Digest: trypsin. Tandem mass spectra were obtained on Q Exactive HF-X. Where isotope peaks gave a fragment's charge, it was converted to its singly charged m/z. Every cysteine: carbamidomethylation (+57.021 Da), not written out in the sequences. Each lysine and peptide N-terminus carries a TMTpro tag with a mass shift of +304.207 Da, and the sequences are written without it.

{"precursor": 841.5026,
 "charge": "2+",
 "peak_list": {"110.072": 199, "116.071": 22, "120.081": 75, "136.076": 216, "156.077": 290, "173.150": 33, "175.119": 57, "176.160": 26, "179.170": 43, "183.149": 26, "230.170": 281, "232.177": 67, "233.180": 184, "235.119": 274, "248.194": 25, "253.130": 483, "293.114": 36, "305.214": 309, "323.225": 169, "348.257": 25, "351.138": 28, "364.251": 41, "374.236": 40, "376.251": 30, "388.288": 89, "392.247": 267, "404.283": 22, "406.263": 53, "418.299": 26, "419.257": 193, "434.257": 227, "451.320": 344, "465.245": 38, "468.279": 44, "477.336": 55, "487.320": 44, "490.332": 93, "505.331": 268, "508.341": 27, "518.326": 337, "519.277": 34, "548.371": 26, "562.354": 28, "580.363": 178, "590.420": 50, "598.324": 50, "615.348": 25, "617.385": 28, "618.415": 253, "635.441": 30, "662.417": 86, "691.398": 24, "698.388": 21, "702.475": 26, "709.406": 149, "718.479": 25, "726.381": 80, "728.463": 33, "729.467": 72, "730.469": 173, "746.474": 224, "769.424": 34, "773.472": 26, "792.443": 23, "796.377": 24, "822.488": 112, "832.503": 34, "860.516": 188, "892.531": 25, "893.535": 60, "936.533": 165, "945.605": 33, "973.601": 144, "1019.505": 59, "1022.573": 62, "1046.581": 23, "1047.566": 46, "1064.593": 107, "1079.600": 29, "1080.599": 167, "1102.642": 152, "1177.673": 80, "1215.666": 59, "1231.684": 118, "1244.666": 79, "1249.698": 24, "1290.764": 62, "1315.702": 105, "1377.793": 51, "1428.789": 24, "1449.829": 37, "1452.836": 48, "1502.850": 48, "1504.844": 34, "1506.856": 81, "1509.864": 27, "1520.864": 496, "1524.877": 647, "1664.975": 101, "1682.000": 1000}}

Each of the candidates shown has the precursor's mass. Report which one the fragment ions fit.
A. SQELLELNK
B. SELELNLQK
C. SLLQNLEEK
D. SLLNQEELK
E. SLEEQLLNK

C = SLLQNLEEK.

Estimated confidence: almost certain
Assignments: p 1682.000, y1 451.320, tag ion 305.214, b2 505.331, b1 392.247, b3 618.415, b4 746.474, b5 860.516, y2 580.363, y5 936.533, b7 1102.642, y3 709.406, b6 973.601, b8 1231.684, y4 822.488, y6 1064.593, y7 1177.673, y8 1290.764, a2 477.336, a3 590.420, y6-NH3 1047.566, b2-H2O 487.320, a1 364.251, p-H2O^2 832.503, a6 945.605, b4-H2O 728.463, y2-H2O 562.354, a4 718.479, y3-H2O 691.398, y6-H2O 1046.581